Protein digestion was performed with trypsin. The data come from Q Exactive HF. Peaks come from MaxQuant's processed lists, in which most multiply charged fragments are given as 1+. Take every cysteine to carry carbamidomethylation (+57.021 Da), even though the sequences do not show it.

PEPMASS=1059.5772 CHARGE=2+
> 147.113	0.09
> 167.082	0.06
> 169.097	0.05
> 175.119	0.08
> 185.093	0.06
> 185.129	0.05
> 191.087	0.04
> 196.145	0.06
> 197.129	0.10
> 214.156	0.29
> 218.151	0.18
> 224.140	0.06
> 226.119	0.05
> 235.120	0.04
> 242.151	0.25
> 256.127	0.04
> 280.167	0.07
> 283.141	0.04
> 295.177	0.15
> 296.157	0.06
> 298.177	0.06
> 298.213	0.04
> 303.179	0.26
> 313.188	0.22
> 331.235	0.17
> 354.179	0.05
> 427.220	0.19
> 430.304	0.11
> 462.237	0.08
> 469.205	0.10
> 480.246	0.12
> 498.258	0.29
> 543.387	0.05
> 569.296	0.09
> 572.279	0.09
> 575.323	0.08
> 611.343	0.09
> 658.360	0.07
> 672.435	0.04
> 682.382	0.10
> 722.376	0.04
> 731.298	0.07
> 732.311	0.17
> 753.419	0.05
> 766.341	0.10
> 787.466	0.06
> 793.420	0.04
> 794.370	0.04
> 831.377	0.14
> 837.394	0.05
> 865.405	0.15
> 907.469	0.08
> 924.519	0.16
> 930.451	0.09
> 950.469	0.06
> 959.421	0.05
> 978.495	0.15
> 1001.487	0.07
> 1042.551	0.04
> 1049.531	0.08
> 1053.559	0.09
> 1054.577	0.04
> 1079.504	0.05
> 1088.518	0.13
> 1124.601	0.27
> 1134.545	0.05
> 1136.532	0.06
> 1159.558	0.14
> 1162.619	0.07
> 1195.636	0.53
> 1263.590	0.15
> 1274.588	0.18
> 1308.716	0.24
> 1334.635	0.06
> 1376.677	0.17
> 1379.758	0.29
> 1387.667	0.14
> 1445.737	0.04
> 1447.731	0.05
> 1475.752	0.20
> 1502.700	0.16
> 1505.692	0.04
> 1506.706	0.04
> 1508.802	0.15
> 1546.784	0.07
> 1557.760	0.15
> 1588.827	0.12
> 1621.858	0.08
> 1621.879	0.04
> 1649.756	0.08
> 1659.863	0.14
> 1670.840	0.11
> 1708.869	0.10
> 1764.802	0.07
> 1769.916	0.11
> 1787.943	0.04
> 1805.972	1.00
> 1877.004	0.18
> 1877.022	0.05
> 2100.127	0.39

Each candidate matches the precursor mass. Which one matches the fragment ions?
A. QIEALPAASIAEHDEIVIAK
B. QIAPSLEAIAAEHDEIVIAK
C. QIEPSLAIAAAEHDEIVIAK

Answer: B (QIAPSLEAIAAEHDEIVIAK). The counts of b and y ions that match are 13 for A, 19 for B and 15 for C.

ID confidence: 0.99
Fragment assignments: 147.11 [y_1] | 167.08 [internal-PS-H2O] | 169.10 [internal-AP] | 185.09 [internal-PS] | 185.13 [internal-IA] | 214.16 [a_2] | 218.15 [y_2] | 224.14 [b_2-H2O] | 242.15 [b_2] | 280.17 [internal-PSL-H2O] | 295.18 [b_3-H2O] | 298.18 [internal-PSL] | 313.19 [b_3] | 331.24 [y_3] | 427.22 [internal-PSLE] | 430.30 [y_4] | 480.25 [b_5-NH3] | 498.26 [internal-PSLEA] | 543.39 [y_5] | 611.34 [internal-PSLEAI] | 672.44 [y_6] | 722.38 [b_7-NH3] | 787.47 [y_7] | 793.42 [b_8-NH3] | 924.52 [y_8] | 1053.56 [y_9] | 1124.60 [y_10] | 1195.64 [y_11] | 1308.72 [y_12] | 1379.76 [y_13] | 1508.80 [y_14] | 1557.76 [b_15-H2O] | 1621.88 [y_15] | 1670.84 [b_16-H2O] | 1769.92 [b_17-H2O] | 1805.97 [y_17] | 1877.00 [y_18]